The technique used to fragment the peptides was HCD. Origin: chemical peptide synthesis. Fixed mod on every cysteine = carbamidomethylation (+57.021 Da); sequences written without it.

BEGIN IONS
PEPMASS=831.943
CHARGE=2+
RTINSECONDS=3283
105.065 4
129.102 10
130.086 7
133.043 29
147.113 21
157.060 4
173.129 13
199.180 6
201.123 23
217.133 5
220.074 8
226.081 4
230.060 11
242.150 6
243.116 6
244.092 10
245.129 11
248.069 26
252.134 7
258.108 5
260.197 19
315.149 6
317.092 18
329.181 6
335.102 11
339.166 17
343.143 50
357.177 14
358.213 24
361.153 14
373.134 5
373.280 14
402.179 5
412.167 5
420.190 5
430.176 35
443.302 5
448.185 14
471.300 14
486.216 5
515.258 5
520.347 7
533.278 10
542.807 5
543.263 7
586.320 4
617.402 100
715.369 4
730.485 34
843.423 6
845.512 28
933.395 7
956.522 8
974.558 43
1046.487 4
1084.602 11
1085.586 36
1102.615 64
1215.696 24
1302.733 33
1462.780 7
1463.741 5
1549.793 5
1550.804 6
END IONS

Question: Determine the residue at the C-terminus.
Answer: It is lysine (K).

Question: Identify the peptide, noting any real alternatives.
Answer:
#1 ISCSIQEDLPFLLK, 99%

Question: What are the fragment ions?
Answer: y(1)-H2O 129.102 | y(1)-NH3 130.086 | imm C(cam) 133.043 | y(1) 147.113 | a(2) 173.129 | b(2) 201.123 | internal PF-CO 217.133 | internal SC-CO 220.074 | internal SC-H2O 230.060 | internal IQ 242.150 | internal PF 245.129 | internal SC 248.069 | internal QE 258.108 | y(2) 260.197 | internal SCS-H2O 317.092 | internal SIQ 329.181 | internal SCS 335.102 | b(3)-H2O 343.143 | internal LPF 358.213 | b(3) 361.153 | internal QED 373.134 | y(3) 373.280 | a(4) 420.190 | b(4)-H2O 430.176 | b(4) 448.185 | internal LPFL 471.300 | internal IQED 486.216 | y(4) 520.347 | y(9)-H2O++ 542.807 | b(5)-H2O 543.263 | y(5) 617.402 | y(6) 730.485 | y(7) 845.512 | b(8) 933.395 | y(8) 974.558 | b(9) 1046.487 | y(9)-H2O 1084.602 | y(9)-NH3 1085.586 | y(9) 1102.615 | y(10) 1215.696 | y(11) 1302.733 | y(13) 1549.793 | y(13) 13C 1550.804

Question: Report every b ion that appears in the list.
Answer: b2, b3, b4, b8 and b9.

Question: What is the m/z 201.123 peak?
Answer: The peak at m/z 201.123 is assigned to b(2), which represents the first 2 residues (IS), charge 1+.

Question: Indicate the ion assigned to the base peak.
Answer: m/z 617.402 represents y(5), namely the last 5 residues (PFLLK), charge 1+.

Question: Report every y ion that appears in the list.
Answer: y1, y2, y3, y4, y5, y6, y7, y8, y9, y10, y11 and y13.